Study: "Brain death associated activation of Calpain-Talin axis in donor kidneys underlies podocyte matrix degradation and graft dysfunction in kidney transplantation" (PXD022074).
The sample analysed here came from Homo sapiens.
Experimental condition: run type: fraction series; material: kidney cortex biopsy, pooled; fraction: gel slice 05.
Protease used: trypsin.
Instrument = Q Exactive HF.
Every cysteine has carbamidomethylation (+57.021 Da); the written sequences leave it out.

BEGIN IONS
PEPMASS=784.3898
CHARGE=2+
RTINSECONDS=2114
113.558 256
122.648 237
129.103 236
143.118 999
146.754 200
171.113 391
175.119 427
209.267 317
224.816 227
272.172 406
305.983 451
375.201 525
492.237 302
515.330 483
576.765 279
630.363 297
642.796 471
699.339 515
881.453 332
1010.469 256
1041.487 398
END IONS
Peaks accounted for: y1 at 175.119; y4 at 515.330; y5 at 630.363; y7 at 881.453; y8 at 1041.487; y10^2 at 642.796; y11^2 at 699.339; b2 at 171.113; y6-H2O^2 at 375.201; y9-NH3^2 at 576.765; a2 at 143.118
Putative IDs:
1. AVIDQCNHDNILR [0.99]
Modifications: only the fixed ones; Error: +5.0 ppm; Explained intensity: 64%; Bonds covered: 7 of 12; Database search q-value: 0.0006; Organism: Homo sapiens